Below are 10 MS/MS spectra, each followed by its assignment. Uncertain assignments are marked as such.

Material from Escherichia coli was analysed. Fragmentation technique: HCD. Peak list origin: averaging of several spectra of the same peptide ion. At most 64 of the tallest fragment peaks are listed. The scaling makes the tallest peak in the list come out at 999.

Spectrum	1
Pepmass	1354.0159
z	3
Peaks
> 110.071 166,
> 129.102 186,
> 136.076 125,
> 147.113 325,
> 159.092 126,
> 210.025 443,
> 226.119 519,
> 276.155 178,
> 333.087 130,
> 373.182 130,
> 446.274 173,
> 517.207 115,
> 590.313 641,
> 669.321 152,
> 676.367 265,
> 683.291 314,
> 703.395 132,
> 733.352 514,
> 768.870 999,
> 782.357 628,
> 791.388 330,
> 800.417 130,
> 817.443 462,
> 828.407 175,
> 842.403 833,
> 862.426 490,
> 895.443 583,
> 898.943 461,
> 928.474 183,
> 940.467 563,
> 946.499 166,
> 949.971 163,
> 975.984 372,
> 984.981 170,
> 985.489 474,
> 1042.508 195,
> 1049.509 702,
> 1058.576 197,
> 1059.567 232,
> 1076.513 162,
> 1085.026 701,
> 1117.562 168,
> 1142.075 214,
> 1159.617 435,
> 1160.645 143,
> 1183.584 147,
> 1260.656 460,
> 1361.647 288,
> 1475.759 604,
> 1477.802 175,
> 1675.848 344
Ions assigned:
* 147.113 = y1
* 276.155 = y2
* 590.313 = y5
* 703.395 = y6
* 1059.567 = y9
* 683.291 = b6
* 782.357 = b7
* 895.443 = b8
* 1042.508 = b9
* 669.321 = b12^2+
* 733.352 = b13^2+
* 768.870 = b14^2+
* 842.403 = b15^2+
* 898.943 = b16^2+
* 984.981 = b18^2+
* 1049.509 = b19^2+
* 1085.026 = b20^2+
* 129.102 = y1-18
* 800.417 = y7-18
* 928.474 = y8-18
* 940.467 = b17-18^2+
* 975.984 = b18-18^2+
* 1076.513 = b20-17^2+
* 110.071 = H immonium
Proposed sequence: LSAC(cam)HNVLFTGHQAFLTAEALTSISQ(deam)TTLQN(deam)LSNLEK
Confidence: high

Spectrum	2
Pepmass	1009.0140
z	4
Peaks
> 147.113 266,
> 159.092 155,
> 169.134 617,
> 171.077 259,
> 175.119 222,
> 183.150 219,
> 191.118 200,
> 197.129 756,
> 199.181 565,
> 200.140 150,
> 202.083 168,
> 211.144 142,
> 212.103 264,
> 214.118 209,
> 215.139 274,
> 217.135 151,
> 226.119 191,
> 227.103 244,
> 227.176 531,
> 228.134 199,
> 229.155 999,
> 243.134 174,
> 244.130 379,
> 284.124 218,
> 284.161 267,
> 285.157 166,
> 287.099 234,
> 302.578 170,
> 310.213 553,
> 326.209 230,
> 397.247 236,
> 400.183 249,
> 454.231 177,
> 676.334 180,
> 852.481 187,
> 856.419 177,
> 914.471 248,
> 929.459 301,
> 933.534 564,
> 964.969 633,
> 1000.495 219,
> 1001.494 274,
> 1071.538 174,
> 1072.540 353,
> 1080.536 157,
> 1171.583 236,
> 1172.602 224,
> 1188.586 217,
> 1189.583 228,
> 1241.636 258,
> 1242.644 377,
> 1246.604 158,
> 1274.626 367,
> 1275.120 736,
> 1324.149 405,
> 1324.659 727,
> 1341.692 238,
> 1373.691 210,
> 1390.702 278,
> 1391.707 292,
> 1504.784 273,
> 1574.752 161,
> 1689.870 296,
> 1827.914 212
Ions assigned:
* 147.113 = y1
* 933.534 = y8
* 1390.702 = y12
* 1689.870 = y14
* 1080.536 = y18^2+
* 1188.586 = y20^2+
* 1274.626 = y22^2+
* 1324.149 = y23^2+
* 1373.691 = y24^2+
* 227.176 = b2
* 1172.602 = b22^2+
* 1071.538 = y18-18^2+
* 310.213 = b3-18
* 397.247 = b4-18
* 199.181 = a2
* 284.161 = internal-SPV
* 159.092 = W immonium
* 1275.120 = y22^2+ 13C
* 1324.659 = y23^2+ 13C
* 1391.707 = y12 13C
Proposed sequence: LLTSPVLYN(deam)GN(deam)LVVGDSEGYLHWINVEDGRFVAQQK
Confidence: moderate
Alternatives: LLTSPVLYN(deam)GNLVVGDSEGYLHWIN(deam)VEDGRFVAQQK (very low)
Same sequence; the site is what is uncertain.

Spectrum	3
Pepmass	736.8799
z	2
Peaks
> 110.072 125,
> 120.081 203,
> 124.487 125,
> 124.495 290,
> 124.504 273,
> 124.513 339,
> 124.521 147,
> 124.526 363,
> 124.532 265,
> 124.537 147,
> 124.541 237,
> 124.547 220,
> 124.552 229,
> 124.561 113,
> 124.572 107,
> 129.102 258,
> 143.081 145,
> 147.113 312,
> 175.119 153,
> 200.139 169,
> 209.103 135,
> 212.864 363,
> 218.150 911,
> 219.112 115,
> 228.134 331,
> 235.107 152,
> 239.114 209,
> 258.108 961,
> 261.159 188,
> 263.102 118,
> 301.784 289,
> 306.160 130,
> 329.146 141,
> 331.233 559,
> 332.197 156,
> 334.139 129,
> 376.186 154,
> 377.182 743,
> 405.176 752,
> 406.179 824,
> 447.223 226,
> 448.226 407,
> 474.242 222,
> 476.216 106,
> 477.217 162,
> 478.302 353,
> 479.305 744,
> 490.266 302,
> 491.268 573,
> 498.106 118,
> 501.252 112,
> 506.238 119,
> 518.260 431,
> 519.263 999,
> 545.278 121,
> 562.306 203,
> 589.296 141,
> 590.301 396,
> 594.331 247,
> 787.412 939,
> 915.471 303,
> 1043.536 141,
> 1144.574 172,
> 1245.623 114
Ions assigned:
* 175.119 = y1
* 306.160 = y2
* 506.238 = y4
* 787.412 = y7
* 915.471 = y8
* 1043.536 = y9
* 1144.574 = y10
* 1245.623 = y11
* 228.134 = b2
* 200.139 = a2
Proposed sequence: LNTTQQPALAEMR
Confidence: high

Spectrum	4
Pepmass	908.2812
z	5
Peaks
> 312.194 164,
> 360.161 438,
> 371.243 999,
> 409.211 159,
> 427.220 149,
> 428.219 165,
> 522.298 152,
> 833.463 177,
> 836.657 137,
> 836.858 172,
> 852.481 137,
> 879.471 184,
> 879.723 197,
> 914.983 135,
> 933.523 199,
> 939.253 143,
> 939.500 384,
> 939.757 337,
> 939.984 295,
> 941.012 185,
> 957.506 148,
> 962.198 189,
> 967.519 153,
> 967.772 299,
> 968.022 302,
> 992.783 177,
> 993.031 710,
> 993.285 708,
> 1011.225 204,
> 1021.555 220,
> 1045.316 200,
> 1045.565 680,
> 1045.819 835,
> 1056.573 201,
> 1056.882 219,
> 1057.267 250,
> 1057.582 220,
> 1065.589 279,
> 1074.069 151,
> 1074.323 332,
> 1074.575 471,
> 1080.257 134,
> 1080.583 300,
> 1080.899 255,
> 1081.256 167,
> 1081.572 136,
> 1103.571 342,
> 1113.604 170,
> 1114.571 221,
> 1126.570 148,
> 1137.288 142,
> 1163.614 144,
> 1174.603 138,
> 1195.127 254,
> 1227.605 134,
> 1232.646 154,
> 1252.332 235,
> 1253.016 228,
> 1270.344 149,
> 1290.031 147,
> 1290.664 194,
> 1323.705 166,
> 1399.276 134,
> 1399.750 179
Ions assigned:
* 371.243 = y3
* 1065.589 = y19^2+
* 1056.573 = y28^3+
* 1080.257 = y29^3+
* 360.161 = b3
* 1080.583 = y29^3+ 13C
Proposed sequence: MLDPLTIVDMAVAHFSPVNDLKHLNIMITAGPTREPLDPVR
Confidence: low

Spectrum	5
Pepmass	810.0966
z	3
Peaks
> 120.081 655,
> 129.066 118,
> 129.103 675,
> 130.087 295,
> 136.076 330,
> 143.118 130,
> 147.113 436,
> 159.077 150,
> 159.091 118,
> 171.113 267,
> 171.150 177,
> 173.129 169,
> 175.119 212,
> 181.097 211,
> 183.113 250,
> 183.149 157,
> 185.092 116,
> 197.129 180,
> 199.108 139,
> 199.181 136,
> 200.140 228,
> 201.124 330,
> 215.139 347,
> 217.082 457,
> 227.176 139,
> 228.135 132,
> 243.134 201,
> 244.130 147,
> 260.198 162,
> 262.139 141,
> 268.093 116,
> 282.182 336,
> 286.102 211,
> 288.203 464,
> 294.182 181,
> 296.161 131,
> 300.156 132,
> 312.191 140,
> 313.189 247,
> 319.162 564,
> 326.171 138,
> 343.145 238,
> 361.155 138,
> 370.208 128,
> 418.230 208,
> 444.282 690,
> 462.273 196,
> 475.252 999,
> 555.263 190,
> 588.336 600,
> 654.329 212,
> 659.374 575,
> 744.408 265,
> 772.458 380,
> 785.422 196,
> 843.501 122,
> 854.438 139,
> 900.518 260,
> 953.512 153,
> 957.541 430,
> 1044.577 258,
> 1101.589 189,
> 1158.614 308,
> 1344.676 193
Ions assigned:
* 147.113 = y1
* 262.139 = y2
* 319.162 = y3
* 418.230 = y4
* 475.252 = y5
* 588.336 = y6
* 659.374 = y7
* 772.458 = y8
* 843.501 = y9
* 900.518 = y10
* 957.541 = y11
* 1044.577 = y12
* 1101.589 = y13
* 1158.614 = y14
* 1344.676 = y16
* 201.124 = b2
* 129.103 = y1-18
* 130.087 = y1-17
* 244.130 = y2-18
* 183.113 = b2-18
* 282.182 = b3-18
* 854.438 = b8-18
* 953.512 = b9-18
* 173.129 = a2
* 129.066 = internal-GA
* 143.118 = internal-IG-28
* 171.113 = internal-IG
* 181.097 = internal-PT-18
* 197.129 = internal-VP
* 199.108 = internal-PT
* 215.139 = internal-TI
* 294.182 = internal-PTI-18
* 300.156 = internal-IGE
* 312.191 = internal-PTI
* 313.189 = internal-GALA
* 343.145 = internal-C(cam)TV-18
* 361.155 = internal-C(cam)TV
Proposed sequence: LSVPTIC(cam)TVIGEGGSGGALAIGVGDK
Confidence: very high

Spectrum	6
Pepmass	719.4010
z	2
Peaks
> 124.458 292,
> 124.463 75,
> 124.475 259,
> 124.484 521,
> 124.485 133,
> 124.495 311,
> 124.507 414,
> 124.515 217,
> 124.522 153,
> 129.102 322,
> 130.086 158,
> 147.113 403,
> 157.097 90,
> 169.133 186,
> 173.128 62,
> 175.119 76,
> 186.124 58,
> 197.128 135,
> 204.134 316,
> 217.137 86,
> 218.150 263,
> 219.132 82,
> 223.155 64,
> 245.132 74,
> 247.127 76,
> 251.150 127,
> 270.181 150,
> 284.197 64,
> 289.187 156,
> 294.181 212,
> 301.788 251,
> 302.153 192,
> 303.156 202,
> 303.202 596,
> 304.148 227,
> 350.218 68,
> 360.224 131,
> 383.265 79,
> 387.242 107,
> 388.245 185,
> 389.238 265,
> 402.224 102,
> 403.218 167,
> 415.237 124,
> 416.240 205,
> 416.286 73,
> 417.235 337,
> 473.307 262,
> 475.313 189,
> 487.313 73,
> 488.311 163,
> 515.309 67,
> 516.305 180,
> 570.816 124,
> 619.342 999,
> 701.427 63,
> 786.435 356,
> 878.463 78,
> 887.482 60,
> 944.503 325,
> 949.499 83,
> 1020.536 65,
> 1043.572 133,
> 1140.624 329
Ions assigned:
* 147.113 = y1
* 218.150 = y2
* 289.187 = y3
* 360.224 = y4
* 786.435 = y8
* 887.482 = y9
* 944.503 = y10
* 1043.572 = y11
* 1140.624 = y12
* 570.816 = y12^2+
* 619.342 = y13^2+
* 878.463 = b9
* 129.102 = y1-18
* 130.086 = y1-17
* 173.128 = a2
* 270.181 = a3
* 294.181 = internal-PPV
Proposed sequence: LSPPVGTPETVAAAK
Confidence: very high

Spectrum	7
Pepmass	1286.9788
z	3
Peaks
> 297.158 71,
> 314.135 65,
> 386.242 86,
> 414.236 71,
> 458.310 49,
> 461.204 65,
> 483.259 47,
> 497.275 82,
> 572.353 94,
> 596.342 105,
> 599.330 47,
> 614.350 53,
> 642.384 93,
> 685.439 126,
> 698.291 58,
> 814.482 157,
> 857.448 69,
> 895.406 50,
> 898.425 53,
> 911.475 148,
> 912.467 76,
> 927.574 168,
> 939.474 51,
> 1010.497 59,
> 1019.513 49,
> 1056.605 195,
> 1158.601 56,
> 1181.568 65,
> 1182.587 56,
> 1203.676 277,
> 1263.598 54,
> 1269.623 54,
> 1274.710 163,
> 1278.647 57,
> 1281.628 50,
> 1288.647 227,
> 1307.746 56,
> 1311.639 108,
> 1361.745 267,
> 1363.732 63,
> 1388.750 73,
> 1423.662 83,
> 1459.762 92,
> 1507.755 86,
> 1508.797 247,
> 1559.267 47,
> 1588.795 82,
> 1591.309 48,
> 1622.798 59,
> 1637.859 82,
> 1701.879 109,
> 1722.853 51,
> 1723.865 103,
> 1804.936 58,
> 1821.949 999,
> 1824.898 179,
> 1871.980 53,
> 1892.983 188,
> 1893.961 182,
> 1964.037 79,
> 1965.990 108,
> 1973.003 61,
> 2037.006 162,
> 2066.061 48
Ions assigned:
* 458.310 = y4
* 572.353 = y5
* 685.439 = y6
* 814.482 = y7
* 927.574 = y8
* 1056.605 = y9
* 1203.676 = y10
* 1274.710 = y11
* 1361.745 = y12
* 1508.797 = y13
* 1637.859 = y14
* 1821.949 = y16
* 911.475 = y16^2+
* 1892.983 = y17
* 1964.037 = y18
* 1559.267 = y29^2+
* 414.236 = b4
* 614.350 = b6
* 1182.587 = b12
* 1311.639 = b13
* 1507.755 = b15
* 1019.513 = b21^2+
* 1804.936 = y16-17
* 297.158 = b3-18
* 497.275 = b5-18
* 596.342 = b6-18
* 1010.497 = b21-18^2+
* 386.242 = a4
* 314.135 = internal-PSE
* 461.204 = internal-PSEF
* 1893.961 = y17 13C
Proposed sequence: LSNVTVGAGM(ox)VHEPVSQ(deam)ATAAPSEFSAFELELNALVR
Confidence: very high

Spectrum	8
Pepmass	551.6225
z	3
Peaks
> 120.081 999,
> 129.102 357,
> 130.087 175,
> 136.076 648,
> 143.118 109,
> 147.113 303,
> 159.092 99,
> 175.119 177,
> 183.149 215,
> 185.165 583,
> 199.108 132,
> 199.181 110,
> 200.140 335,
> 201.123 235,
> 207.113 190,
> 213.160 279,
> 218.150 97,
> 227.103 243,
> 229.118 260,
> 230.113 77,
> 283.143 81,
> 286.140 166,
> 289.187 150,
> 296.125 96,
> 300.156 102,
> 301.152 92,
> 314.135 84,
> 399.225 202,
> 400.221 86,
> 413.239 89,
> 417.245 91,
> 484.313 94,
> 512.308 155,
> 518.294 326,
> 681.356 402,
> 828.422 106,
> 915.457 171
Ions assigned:
* 147.113 = y1
* 218.150 = y2
* 289.187 = y3
* 417.245 = y4
* 518.294 = y5
* 681.356 = y6
* 828.422 = y7
* 915.457 = y8
* 213.160 = b2
* 399.225 = b4
* 512.308 = b5
* 129.102 = y1-18
* 130.087 = y1-17
* 200.140 = y2-18
* 201.123 = y2-17
* 400.221 = y4-17
* 185.165 = a2
* 484.313 = a5
* 199.108 = internal-PE-28
* 227.103 = internal-PE
* 229.118 = internal-DL
* 230.113 = internal-TQ
* 283.143 = internal-TQA-18
* 286.140 = internal-VAD
* 296.125 = internal-PES-18
* 300.156 = internal-ADL
* 301.152 = internal-TQA
* 314.135 = internal-PES
* 120.081 = F immonium
* 136.076 = Y immonium
Proposed sequence: LVADLPESFYTQAAK
Confidence: very high

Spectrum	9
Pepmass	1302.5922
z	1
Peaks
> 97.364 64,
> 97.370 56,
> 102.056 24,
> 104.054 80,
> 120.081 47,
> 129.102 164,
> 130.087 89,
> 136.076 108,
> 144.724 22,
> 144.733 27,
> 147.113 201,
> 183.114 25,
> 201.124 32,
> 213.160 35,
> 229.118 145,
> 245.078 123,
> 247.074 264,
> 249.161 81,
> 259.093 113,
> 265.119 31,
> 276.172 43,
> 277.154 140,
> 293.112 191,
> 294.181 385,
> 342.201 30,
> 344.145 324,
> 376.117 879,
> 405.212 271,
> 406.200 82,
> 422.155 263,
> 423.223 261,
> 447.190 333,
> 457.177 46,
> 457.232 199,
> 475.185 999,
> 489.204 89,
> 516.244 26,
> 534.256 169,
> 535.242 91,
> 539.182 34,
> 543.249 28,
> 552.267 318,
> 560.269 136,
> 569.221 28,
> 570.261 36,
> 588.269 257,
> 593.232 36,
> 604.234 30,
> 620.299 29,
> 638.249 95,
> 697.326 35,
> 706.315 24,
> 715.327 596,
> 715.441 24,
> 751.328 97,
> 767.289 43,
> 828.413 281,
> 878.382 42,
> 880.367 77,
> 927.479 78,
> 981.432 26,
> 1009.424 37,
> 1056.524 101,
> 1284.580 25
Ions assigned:
* 147.113 = y1
* 294.181 = y2
* 423.223 = y3
* 552.267 = y4
* 715.327 = y5
* 828.413 = y6
* 927.479 = y7
* 1056.524 = y8
* 247.074 = b2
* 376.117 = b3
* 475.185 = b4
* 588.269 = b5
* 751.328 = b6
* 880.367 = b7
* 1009.424 = b8
* 129.102 = y1-18
* 276.172 = y2-18
* 405.212 = y3-18
* 534.256 = y4-18
* 570.261 = b5-18
* 447.190 = a4
* 560.269 = a5
* 981.432 = a8
* 1284.580 = parent-18
* 201.124 = internal-EV-28
* 213.160 = internal-VI
* 229.118 = internal-EV
* 245.078 = internal-DE
* 249.161 = internal-IY-28
* 259.093 = internal-EE
* 265.119 = internal-YE-28
* 277.154 = internal-IY
* 293.112 = internal-YE
* 342.201 = internal-EVI
* 344.145 = internal-DEV
* 406.200 = internal-IYE
* 422.155 = internal-YEE
* 457.232 = internal-DEVI
* 535.242 = internal-IYEE
* 569.221 = internal-YEEF
* 102.056 = E immonium
* 104.054 = M immonium
* 120.081 = F immonium
* 136.076 = Y immonium
Proposed sequence: MDEVIYEEFK
Confidence: very high

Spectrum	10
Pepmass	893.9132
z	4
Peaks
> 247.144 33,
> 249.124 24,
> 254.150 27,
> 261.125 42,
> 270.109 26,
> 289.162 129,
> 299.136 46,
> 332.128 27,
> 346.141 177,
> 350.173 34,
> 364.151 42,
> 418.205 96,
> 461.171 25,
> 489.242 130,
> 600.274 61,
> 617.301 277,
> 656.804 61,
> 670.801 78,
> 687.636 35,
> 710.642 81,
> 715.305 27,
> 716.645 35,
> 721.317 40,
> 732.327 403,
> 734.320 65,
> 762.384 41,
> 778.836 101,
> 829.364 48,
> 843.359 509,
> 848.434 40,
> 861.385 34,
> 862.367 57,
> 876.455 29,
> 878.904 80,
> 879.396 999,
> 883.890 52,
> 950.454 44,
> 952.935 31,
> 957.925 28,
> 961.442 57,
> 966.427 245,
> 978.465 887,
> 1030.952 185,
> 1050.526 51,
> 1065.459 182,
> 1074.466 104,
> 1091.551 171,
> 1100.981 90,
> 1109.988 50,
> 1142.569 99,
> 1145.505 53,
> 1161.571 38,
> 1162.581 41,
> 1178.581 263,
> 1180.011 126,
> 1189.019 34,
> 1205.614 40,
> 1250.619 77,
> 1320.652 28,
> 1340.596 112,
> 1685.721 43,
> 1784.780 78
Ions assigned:
* 289.162 = y2
* 418.205 = y3
* 489.242 = y4
* 617.301 = y5
* 732.327 = y6
* 879.396 = y7
* 978.465 = y8
* 1091.551 = y9
* 1178.581 = y10
* 1320.652 = y12
* 600.274 = y5-17
* 715.305 = y6-17
* 861.385 = y7-18
* 862.367 = y7-17
* 961.442 = y8-17
* 1074.466 = b19-18^2+
* 1189.019 = b22-18^2+
* 247.144 = internal-VF
* 346.141 = internal-FES-18
* 364.151 = internal-FES
Proposed sequence: MAKEFDLHGGMEVTDEVFESAASIVFDQAENR
Confidence: high